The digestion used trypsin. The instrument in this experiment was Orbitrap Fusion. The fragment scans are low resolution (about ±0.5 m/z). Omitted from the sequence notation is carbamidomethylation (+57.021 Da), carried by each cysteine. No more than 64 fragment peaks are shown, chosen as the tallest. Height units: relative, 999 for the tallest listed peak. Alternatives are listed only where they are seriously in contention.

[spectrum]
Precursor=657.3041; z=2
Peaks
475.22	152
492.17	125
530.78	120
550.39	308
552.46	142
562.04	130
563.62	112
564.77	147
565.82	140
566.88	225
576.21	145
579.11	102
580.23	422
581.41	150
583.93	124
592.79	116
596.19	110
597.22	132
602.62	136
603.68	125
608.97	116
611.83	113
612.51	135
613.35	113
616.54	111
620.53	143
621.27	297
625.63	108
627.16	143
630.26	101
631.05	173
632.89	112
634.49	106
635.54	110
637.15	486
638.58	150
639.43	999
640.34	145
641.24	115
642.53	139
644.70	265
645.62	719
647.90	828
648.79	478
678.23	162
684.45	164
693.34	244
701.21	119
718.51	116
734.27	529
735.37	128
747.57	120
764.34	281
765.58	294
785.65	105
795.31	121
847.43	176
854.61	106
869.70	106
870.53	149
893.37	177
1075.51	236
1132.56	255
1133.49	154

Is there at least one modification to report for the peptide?
No.

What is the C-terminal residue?
Tyrosine, symbol Y.

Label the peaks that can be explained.
550.39 = b5, 580.23 = y5, 581.41 = y5 M+1, 621.27 = b6, 647.90 = p-H2O(2+), 693.34 = y6, 734.27 = b7, 735.37 = b7 M+1, 764.34 = y7, 893.37 = y8, 1075.51 = b10, 1132.56 = b11, 1133.49 = b11 M+1

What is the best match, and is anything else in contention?
DAYAEALNNLGY
Probability: 99%

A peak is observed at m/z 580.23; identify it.
Peak m/z 580.23 -> y5: the last 5 residues (NNLGY), charge 1+.

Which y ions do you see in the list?
y5, y6, y7 and y8.

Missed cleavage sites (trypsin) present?
Count: 0.